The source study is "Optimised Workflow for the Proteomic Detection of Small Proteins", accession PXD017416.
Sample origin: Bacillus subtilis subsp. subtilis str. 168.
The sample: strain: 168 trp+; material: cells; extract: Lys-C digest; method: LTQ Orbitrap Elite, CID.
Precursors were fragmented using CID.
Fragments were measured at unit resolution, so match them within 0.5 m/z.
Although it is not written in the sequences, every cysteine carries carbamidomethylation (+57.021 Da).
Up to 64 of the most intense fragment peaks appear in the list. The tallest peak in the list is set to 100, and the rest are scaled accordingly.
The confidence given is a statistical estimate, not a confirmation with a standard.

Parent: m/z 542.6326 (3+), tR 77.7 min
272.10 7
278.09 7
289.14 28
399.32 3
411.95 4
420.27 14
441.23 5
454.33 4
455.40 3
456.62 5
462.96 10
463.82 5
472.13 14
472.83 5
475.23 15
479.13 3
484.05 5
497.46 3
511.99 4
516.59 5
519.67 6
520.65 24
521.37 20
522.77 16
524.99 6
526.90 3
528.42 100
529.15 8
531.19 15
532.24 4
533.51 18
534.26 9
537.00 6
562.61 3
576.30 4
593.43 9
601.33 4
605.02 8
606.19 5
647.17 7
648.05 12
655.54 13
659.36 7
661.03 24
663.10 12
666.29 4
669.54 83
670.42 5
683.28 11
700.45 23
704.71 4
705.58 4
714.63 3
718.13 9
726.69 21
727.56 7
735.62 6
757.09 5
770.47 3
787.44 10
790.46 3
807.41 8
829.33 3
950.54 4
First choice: (+43.01)-LQRIERQLAGENR
Confidence: 85%
Also possible: none of these [15%]
Modified residues: carbamylation on the N-terminus; Chemical formula: C66H116N26O22; Calculated mass: 1624.8757 Da; Share of listed intensity explained: 33%; Bond coverage: 8 of 12; Neutral mass: 1624.876 Da
What each peak is: 669.54 b11^2+; 289.14 y2; 726.69 b12^2+ or y12-18^2+; 475.23 y4; 472.13 y8^2+; 420.27 b6^2+; 683.28 b5; 787.44 y7; 593.43 y10^2+; 605.02 b10^2+; 659.36 y6; 735.62 y12^2+; 441.23 b3; 576.30 b9^2+